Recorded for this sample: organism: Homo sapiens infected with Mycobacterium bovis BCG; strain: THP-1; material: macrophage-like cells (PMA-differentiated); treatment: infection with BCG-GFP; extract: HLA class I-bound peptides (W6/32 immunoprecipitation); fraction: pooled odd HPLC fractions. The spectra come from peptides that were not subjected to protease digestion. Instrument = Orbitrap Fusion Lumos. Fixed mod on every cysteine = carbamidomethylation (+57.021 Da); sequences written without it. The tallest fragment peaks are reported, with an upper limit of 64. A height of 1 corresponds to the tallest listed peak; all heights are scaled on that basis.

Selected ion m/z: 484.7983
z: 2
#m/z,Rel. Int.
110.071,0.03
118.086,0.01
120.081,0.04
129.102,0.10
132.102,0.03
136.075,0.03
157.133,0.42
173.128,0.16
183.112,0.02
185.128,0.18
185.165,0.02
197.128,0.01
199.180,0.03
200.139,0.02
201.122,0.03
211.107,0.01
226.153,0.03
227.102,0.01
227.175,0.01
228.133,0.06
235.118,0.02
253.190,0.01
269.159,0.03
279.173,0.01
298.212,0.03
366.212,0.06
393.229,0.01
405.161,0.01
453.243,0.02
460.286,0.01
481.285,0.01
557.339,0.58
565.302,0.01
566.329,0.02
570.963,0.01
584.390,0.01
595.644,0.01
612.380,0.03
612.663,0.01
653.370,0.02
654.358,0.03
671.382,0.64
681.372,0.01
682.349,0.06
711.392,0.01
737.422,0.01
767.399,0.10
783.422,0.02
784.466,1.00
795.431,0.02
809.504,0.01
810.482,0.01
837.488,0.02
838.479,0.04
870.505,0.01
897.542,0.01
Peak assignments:
- 132.102: y1
- 157.133: a2
- 185.128: b2
- 199.180: int II-CO
- 200.139: int IN-CO
- 227.175: int II
- 228.133: int IN
- 279.173: y5²⁺
- 298.212: b3
- 460.286: y4
- 481.285: int INPR
- 557.339: y5
- 653.370: y6-H2O
- 654.358: y6-NH3
- 671.382: y6
- 784.466: y7
- 837.488: b8
- 897.542: y8
Top hit: AIINPRTAL
Certainty: 0.99
Chemical formula: C43H77N13O12
Mass error: +0.6 ppm
Intensity explained: 74%
Cleavages seen: 6 of 8
From protein: Zinc finger CCHC domain-containing protein 14 (ZCCHC14, Q8WYQ9)
Neutral mass: 967.582 Da
Order taken from the database: R6-A8